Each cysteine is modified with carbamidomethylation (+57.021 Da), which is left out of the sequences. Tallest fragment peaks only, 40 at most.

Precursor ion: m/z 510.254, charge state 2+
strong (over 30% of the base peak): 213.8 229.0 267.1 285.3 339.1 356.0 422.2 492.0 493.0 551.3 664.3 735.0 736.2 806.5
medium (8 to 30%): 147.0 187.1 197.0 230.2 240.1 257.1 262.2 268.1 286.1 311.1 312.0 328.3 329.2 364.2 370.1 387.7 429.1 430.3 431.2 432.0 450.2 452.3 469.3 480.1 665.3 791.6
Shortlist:
1. VNAALESCR | high
PTMs: only the fixed ones; Matched intensity: 43%; Backbone bonds with an ion: 5 of 8; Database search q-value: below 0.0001; Taxon: Escherichia coli; Measured neutral mass: 1018.493 Da
Labelled peaks: y4 at 551.3; b3 at 285.3; b4 at 356.0; y5 at 664.3; y3 at 422.2; y7 at 806.5; y5 isotope at 665.3; b2-NH3 at 197.0; b5 at 469.3; a3 at 257.1

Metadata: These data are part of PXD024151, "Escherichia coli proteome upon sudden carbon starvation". Organism: Escherichia coli. Sample details: material: cells. Digestion was done with trypsin. Which instrument and fragmentation? LTQ Orbitrap Elite and CID. The fragment scans are low resolution (about ±0.5 m/z).